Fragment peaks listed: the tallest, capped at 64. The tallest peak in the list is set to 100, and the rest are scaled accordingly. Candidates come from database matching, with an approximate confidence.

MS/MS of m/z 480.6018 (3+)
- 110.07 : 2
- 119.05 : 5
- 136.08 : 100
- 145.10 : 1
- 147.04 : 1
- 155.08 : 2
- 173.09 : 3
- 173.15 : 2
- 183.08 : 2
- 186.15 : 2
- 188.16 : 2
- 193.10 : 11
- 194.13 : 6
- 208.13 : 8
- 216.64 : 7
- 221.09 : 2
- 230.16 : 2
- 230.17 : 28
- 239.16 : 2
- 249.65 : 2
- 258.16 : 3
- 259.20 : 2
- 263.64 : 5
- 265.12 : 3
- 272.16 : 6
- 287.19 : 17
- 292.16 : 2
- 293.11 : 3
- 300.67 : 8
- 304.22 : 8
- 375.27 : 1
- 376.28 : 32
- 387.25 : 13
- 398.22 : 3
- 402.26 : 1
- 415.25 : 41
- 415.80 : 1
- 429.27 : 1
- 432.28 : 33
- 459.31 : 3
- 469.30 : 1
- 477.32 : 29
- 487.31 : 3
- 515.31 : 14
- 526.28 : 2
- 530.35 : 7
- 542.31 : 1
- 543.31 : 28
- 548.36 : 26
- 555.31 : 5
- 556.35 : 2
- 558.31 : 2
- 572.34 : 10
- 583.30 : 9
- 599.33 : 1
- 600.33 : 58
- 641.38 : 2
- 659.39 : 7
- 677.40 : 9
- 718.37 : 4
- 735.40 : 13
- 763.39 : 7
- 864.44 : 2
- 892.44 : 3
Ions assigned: {"y(1)+": 376.28, "y(2)+": 477.32, "y(2)++": 239.16, "y(3)+": 548.36, "y(4)+": 677.40, "b(1)+": 287.19, "b(2)+": 415.25, "b(3)+": 543.31, "b(4)+": 600.33, "b(5)+": 763.39, "b(6)+": 892.44, "y(2)-H2O+": 459.31, "y(2)-H2O++": 230.16, "y(3)-H2O+": 530.35, "y(4)-H2O+": 659.39, "b(2)-NH3+": 398.22, "b(3)-NH3+": 526.28, "b(4)-NH3+": 583.30, "a(1)+": 259.20, "a(2)+": 387.25, "a(3)+": 515.31, "a(4)+": 572.34, "a(5)+": 735.40, "a(6)+": 864.44, "int AT-CO": 145.10, "int AT-H2O": 155.08, "int AT": 173.09, "int GY-CO": 193.10, "int GY": 221.09, "int YE-CO": 265.12, "int YE": 293.11, "Y immonium": 136.08, "tag ion": 230.17}
Match: [TMT6plex]-GQQGYEATK[TMT6plex]
Confidence in the match: 0.99
Modifications: a TMT 6/10/11-plex tag on the N-terminus and a TMT 6/10/11-plex tag on K9; Matched intensity: 79%; Organism: Pisum sativum

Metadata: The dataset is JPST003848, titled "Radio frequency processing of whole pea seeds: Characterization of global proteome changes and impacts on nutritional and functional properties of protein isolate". This sample is of Lathyrus oleraceus subsp. oleraceus origin. Sample details: material: seed protein isolate. Proteins were proteolysed with trypsin. Instrument: Q Exactive (fragmentation by HCD).